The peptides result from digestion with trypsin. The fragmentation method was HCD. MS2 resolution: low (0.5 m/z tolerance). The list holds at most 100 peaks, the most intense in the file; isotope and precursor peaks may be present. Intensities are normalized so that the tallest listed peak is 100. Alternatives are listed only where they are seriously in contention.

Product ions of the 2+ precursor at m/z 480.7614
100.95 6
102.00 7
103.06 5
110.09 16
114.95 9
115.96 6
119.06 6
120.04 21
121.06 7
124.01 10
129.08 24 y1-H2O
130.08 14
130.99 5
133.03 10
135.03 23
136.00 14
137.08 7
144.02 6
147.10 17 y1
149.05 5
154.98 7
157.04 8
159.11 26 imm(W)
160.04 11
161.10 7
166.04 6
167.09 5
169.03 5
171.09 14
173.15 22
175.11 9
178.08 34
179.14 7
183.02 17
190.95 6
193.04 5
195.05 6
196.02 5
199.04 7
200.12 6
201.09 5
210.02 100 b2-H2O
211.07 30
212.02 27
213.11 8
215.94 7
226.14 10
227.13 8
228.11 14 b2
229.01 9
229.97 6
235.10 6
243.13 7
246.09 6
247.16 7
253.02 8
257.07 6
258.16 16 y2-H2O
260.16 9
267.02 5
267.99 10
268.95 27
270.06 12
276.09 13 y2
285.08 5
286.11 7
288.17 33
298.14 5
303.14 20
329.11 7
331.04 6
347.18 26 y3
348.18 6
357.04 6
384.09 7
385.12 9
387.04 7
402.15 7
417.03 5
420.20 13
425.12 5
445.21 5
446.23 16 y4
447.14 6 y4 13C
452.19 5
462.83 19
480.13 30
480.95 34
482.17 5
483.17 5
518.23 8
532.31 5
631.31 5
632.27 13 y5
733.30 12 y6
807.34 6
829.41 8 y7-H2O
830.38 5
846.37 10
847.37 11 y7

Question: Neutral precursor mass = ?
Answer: The value is 959.508 Da, the product of (m/z − 1.00728) and 2.

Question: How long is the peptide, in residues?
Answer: Residues: 8.

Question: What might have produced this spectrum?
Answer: INTWVAEK
Confidence: almost certain